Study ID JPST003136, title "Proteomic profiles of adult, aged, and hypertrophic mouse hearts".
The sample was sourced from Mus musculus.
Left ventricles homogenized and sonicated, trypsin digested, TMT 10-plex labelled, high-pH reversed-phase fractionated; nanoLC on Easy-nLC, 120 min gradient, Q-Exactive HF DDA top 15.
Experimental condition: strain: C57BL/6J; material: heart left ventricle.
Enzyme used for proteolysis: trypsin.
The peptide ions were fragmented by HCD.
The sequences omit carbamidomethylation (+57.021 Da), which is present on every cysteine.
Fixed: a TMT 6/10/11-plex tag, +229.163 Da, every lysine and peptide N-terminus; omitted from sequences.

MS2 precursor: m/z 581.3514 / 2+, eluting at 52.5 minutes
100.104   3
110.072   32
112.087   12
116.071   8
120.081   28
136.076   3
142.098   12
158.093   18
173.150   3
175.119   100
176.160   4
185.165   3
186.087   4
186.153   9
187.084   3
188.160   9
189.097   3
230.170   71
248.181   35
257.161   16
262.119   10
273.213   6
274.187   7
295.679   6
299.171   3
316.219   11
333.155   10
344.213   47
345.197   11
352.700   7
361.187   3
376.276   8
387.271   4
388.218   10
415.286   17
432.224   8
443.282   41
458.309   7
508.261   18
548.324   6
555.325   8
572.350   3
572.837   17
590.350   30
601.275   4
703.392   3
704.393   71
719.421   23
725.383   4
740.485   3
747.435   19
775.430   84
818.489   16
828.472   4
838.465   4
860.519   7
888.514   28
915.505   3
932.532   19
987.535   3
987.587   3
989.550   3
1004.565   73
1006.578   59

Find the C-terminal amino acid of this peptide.
R (arginine).

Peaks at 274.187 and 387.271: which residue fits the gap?
Subtraction gives 113.084, which matches the residue mass of leucine or isoleucine (L/I) (113.084).

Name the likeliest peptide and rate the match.
NVFNALVR (near certain, 99%)

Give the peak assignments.
imm. R-NH3	112.087
imm. F	120.081
y1-NH3	158.093
y1	175.119
internal NA	186.087
intact tag	230.170
y2-NH3	257.161
internal FN	262.119
y2	274.187
internal NAL	299.171
a1	316.219
internal FNA	333.155
b1	344.213
internal VFN	361.187
y3	387.271
a2	415.286
internal VFNA	432.224
b2	443.282
y4	458.309
y5-NH3	555.325
y5	572.350
precursor-NH3(2+)	572.837
b3	590.350
b4	704.393
y6	719.421
a5	747.435
b5	775.430
y7	818.489
a6	860.519
b6	888.514
b7	987.587

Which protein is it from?
Mitochondrial 2-oxoglutarate/malate carrier protein (Slc25a11, Q9CR62), residues 163 to 170.

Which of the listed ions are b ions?
b1, b2, b3, b4, b5, b6 and b7.